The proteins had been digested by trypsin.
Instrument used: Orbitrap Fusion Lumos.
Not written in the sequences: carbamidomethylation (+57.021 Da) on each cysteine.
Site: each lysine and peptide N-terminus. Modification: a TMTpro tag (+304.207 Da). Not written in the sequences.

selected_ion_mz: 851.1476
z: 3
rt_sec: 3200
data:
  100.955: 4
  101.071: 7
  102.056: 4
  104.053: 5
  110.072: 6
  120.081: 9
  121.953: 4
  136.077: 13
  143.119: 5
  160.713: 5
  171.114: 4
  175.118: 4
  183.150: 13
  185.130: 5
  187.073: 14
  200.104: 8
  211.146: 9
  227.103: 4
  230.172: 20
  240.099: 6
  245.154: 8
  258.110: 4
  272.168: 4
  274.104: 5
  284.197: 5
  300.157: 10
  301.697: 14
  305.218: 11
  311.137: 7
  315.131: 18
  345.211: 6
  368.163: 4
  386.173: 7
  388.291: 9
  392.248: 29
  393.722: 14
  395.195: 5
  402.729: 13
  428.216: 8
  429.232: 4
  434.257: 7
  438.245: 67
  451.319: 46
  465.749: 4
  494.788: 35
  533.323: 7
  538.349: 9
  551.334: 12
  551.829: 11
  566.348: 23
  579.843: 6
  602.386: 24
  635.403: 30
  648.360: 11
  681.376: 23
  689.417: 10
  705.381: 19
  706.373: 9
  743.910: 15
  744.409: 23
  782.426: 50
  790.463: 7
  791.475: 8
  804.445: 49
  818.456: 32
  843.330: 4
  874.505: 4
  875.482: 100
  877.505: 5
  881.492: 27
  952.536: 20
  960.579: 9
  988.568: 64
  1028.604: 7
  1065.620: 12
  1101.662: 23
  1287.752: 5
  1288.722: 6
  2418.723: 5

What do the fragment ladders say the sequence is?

The precursor appears at m/z 851.1476 with charge 3+; its neutral mass is 2550.421 Da.

With water plus a proton (19.018) as the starting point, the y ladder from the C-terminus reads:
y1 451.319: +432.301 = K(+304.21)
y2 566.348: +115.029 = D
y3 681.376: +115.028 = D
y4 782.426: +101.050 = T
y5 881.492: +99.066 = V
y6 952.536: +71.044 = A
y7 1065.620: +113.084 = L/I
From the end of the y ladder to the whole peptide (MH+): 1485.81 = an unread stretch

b series, N-terminal residue first, counted from a proton (1.007):
b1 392.248: +391.241 = S with the terminal +304.21
b3 602.386: +210.138 = a gap, perhaps L/I + P
b4 689.417: +87.031 = S
b5 804.445: +115.028 = D
b6 875.482: +71.037 = A
b7 988.568: +113.086 = L/I
b8 1101.662: +113.094 = L/I

Given the precursor mass, the b ion at 1101.662 and the y ion at 1065.620 break bonds that are 385.15 apart: an unread stretch

These singly charged ions give only part of the sequence: S{210.138}SDALL{385.15}LAVTDDK. Read L as L or I.

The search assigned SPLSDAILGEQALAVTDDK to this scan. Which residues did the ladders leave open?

210.138 Da is PL, whose residues add up to 210.137.
385.15 Da is GEQA, whose residues add up to 385.160.
The whole peptide comes to 2550.404 Da, against 2550.421 measured.

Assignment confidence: 99%
Peak labels:
101.071,imm. Q
102.056,imm. E
143.119,internal-LG-28
171.114,internal-LG
183.150,internal-PL-28
185.130,internal-AI
187.073,internal-DA
200.104,internal-QA
211.146,internal-PL
240.099,internal-EQ-18
258.110,internal-EQ
274.104,internal-SDA
284.197,internal-ILG
300.157,internal-DAI
305.218,tag ion
315.131,internal-GEQ
392.248,b1
428.216,internal-LGEQ
451.319,y1
566.348,y2
602.386,b3
681.376,y3
689.417,b4
782.426,y4
804.445,b5
875.482,b6
881.492,y5
952.536,y6
960.579,a7
988.568,b7
1065.620,y7
1101.662,b8